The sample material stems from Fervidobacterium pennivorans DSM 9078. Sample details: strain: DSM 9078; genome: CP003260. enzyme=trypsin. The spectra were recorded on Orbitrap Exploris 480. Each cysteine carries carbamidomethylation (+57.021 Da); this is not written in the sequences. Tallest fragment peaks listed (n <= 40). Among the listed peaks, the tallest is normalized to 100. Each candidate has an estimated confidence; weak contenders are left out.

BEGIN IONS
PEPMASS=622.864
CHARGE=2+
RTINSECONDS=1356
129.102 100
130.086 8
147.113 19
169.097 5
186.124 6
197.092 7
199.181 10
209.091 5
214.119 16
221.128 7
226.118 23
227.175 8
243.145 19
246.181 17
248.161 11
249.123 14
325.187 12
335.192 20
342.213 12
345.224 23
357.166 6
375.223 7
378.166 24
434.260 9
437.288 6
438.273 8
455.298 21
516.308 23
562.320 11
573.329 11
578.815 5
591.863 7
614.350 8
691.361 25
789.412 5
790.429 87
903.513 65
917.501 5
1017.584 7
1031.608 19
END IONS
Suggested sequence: VNKIVEQVSTK (very strong, 99%)
PTMs: none | Monoisotopic mass: 1243.7136 Da | Intensity explained: 75% | Cleavages seen: 10 of 10 | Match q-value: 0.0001 | Observed mass: 1243.713 Da | Residues the ladder does not order: none
Peak identities:
ion	m/z
y1	147.113
y2	248.161
y3	335.192
y4	434.260
y5	562.320
y6	691.361
y7	790.429
y8	903.513
y9	1031.608
y9++	516.308
y10++	573.329
b2	214.119
b3	342.213
b4	455.298
y1-H2O	129.102
y1-NH3	130.086
b2-NH3	197.092
b3-NH3	325.187
b4-H2O	437.288
b4-NH3	438.273
a2	186.124
p-NH3++	614.350
internal-NK	243.145